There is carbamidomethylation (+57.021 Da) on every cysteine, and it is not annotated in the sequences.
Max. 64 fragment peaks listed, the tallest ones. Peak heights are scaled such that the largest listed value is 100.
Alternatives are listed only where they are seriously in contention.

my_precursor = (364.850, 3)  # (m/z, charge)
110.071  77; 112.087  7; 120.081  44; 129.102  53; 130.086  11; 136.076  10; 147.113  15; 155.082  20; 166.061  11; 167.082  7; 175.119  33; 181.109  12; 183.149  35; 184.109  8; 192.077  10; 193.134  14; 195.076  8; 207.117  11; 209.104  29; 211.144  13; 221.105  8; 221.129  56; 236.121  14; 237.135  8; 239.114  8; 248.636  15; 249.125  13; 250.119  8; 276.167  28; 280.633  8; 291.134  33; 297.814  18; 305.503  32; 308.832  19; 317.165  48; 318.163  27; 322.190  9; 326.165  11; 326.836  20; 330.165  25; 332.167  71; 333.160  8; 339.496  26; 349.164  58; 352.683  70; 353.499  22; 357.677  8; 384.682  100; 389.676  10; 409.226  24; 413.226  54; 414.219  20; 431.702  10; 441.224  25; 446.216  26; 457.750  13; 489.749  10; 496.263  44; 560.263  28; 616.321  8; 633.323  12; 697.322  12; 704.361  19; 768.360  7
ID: NPLAHM[Oxidation]HTR
Match confidence: 0.99
Modified residues: oxidation on M6
Formula: C45H73N17O13S
Calculated monoisotopic mass: 1091.5294 Da
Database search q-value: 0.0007
Order not shown by the fragments: none
Peak labels: 110.071 [H immonium] | 112.087 [R-NH3 immonium] | 175.119 [y1] | 184.109 [a2] | 195.076 [b2-NH3] | 207.117 [y3++] | 248.636 [y4-CH4SO++] | 276.167 [y2] | 280.633 [y4++] | 317.165 [y5-CH4SO++] | 322.190 [internal-LAH] | 326.836 [y8+++] | 349.164 [y5++] | 352.683 [y6-CH4SO++] | 384.682 [y6++] | 409.226 [y7-CH4SO++] | 413.226 [y3] | 441.224 [y7++] | 457.750 [y8-CH4SO++] | 489.749 [y8++] | 496.263 [y4-CH4SO] | 560.263 [y4] | 616.321 [b6-CH4SO] | 633.323 [y5-CH4SO] | 697.322 [y5] | 704.361 [y6-CH4SO] | 768.360 [y6]

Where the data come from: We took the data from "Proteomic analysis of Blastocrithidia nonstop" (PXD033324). Conditions of this sample: organism: Blastocrithidia nonstop; strain: p57; material: cells; extract: tryptic peptides (FASP). Protein cleavage by trypsin. The fragmentation method was HCD, and the measurements were made on LTQ Orbitrap Elite.